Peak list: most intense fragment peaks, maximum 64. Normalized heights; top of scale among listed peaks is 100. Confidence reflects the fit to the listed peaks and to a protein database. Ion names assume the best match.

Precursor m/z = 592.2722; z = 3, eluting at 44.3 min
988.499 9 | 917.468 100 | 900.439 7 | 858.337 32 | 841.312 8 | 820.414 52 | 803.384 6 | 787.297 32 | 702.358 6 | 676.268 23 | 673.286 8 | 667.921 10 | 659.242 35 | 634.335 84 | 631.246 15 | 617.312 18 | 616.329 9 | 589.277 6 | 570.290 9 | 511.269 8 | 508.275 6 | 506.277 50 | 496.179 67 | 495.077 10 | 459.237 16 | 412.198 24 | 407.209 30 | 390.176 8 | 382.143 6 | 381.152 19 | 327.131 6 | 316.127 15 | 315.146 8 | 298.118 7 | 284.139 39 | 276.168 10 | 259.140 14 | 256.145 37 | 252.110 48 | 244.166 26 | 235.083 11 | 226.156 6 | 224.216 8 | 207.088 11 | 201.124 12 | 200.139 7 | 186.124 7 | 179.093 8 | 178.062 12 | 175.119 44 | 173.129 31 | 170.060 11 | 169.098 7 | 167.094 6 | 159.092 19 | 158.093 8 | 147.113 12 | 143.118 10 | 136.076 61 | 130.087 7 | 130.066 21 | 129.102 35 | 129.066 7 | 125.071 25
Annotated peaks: 136.08: Y immonium, 158.09: y1-17, 159.09: W immonium, 169.10: int. AP, 175.12: y1, 252.11: b2, 256.15: int. PW-28, 259.14: y2-17, 276.17: y2, 284.14: int. PW, 315.15: int. WQ, 381.15: b3, 407.21: y3, 412.20: int. PWQ, 459.24: y7(2+), 496.18: b4, 506.28: y4, 511.27: int. PWQV, 616.33: y5-18, 617.31: y5-17, 631.25: a5, 634.34: y5, 659.24: b5, 787.30: b6, 803.38: y6-17, 820.41: y6, 841.31: b7-17, 858.34: b7, 900.44: y7-17, 917.47: y7, 988.50: y8
Best hit: [Carbamidomethyl]-GHEDYQAPWQVMTR
Estimated confidence: fair, 65%
Lower-ranked matches: GH[Carbamidomethyl]EDYQAPWQVMTR (speculative, 10%)
The fragments leave the site open.

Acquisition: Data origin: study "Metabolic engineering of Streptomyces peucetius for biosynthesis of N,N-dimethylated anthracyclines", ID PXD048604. Sample origin: Streptomyces peucetius subsp. caesius. The peptides come from proteins digested with trypsin. Fragment spectra were generated by HCD and measured on Q Exactive HF.